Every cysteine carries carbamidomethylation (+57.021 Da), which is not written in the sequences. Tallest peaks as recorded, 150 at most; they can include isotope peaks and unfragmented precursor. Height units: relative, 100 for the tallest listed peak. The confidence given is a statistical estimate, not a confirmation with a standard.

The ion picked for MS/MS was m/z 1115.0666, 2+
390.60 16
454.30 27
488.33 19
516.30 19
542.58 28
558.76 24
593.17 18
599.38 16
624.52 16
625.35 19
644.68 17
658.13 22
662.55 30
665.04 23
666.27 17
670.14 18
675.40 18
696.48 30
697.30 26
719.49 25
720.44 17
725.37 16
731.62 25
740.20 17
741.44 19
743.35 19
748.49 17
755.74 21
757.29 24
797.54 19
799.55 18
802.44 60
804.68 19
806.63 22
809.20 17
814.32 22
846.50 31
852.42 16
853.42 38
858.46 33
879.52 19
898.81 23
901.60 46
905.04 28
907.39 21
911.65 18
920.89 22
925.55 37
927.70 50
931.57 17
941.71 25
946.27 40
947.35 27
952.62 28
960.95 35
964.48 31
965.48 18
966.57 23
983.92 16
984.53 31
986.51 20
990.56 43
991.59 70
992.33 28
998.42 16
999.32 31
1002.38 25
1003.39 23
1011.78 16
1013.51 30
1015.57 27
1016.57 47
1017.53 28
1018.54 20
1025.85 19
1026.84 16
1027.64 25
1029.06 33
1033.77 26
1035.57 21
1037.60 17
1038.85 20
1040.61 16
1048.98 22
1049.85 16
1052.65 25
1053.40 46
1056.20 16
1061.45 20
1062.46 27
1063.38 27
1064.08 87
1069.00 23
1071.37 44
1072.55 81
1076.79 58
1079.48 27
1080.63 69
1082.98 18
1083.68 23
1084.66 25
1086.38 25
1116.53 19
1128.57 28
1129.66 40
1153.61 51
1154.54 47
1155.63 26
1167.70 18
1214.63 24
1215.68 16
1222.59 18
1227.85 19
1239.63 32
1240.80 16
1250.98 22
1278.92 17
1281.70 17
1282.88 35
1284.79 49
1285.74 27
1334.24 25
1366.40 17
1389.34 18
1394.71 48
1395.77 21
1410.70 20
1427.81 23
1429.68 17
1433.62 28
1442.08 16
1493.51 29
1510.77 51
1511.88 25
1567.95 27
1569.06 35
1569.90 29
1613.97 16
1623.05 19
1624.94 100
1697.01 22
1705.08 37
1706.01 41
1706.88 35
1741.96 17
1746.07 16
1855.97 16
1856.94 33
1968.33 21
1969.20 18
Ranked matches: {"FDLGTAGGPEGVLNVADQLIDK": "secure"}
Molecular formula: C98H157N25O34
Precursor error: -6.2 ppm
Intensity explained: 17%
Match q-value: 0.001
From protein: Thiol:disulfide interchange protein (dsbA, Q88RK2)
Precursor neutral mass: 2228.119 Da
Residues whose order the peaks leave open: F1-L3, G4-A6, P9-E10, A16-Q18, L19-K22
Matched peaks:
488.33: y4
802.44: y7 +ADQ
901.60: y8 +V
1015.57: y9 +N
1128.57: y10 +L
1227.85: y11 +V
1284.79: y12 +G
1510.77: y14 +PE
1567.95: y15 +G
1624.94: y16 +G
927.70: y19^2 +GTA
719.49: b8
1214.63: b13
1427.81: b15 +NV
1741.96: b18 +ADQ
599.38: y5-17
516.30: b5-18
1410.70: b15-17
1215.68: b13+i
1285.74: y12+i
1511.88: y14+i

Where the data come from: The material is from Pseudomonas putida KT2440. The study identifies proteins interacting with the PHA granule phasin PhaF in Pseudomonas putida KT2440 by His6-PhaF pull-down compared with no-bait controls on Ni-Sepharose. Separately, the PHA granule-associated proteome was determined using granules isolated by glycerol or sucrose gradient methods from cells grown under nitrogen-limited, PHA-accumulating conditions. Peptides were generated by digestion with trypsin. Measured on LTQ Orbitrap Velos (CID). The fragment scans are low resolution (about ±0.5 m/z).